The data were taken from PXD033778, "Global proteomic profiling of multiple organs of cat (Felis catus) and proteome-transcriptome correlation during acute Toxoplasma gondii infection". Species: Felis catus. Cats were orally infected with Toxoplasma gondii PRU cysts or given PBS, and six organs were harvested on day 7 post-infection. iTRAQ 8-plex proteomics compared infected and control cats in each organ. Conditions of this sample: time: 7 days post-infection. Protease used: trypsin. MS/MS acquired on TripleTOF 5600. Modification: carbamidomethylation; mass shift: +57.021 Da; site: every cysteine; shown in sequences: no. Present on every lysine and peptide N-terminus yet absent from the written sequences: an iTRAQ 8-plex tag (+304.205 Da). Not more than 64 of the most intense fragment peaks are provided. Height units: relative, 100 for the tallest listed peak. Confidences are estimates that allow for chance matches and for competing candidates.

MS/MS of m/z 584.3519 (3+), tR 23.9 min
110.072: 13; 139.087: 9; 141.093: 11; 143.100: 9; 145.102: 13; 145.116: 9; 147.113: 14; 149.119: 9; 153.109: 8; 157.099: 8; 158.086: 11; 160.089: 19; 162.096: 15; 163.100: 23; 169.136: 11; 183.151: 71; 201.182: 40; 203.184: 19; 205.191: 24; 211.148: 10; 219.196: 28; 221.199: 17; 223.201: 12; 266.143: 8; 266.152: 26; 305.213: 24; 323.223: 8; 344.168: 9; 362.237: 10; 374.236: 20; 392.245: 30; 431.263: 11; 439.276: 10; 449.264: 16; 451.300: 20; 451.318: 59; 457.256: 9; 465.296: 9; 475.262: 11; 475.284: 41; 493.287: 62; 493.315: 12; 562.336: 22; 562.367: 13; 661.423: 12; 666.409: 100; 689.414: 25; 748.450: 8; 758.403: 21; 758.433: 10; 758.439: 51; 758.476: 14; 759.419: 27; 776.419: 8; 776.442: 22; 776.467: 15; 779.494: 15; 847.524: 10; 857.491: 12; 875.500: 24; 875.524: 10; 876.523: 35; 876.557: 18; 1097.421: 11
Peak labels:
305.213  intact tag
392.245  b1+
451.318  y1+
465.296  a2+
475.284  b2-H2O+
493.287  b2+
661.423  a4+
666.409  y3+
689.414  b4+
748.450  a5+
758.433  b5-H2O+
776.442  b5+
779.494  y4+
847.524  a6+
857.491  b6-H2O+
875.524  b6+
876.557  y5+
Best candidate: STPVSVPISQK (confidence 0.99)
Mass error: -6.4 ppm
Explained intensity: 36%
Protein's organism: Felis catus
Observed mass: 1750.034 Da